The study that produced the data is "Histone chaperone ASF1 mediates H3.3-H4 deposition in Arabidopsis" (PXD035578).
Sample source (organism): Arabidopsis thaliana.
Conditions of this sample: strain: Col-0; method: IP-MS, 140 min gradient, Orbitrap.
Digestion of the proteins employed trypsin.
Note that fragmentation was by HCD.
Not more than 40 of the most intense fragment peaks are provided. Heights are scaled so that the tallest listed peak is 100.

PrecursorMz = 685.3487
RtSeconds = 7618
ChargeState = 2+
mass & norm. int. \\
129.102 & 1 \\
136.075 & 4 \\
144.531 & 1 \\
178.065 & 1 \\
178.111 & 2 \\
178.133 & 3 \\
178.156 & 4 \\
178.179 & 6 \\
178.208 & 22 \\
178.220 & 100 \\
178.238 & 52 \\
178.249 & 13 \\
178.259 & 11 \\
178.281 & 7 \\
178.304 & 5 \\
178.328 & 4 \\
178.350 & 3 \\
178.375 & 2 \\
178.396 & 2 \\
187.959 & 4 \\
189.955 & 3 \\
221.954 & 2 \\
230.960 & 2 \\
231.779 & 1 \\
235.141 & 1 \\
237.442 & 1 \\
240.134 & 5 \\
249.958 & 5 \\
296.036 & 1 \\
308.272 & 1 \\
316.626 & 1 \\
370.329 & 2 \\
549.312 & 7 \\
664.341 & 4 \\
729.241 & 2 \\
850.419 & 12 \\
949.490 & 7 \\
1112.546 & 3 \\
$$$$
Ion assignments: y4 (549.31) | y5 +D (664.34) | y6 +W (850.42) | y7 +V (949.49) | y8 +Y (1112.55) | b3-H2O (240.13) | immonium Y (136.08)
Possible sequences:
1. GSLYVWDLFNR: 0.90
Modifications: none
Calculated mass: 1368.6826 Da
Matched intensity: 14%
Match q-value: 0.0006
Measured neutral mass: 1368.683 Da
Order taken from the database: G1-L3, L8-R11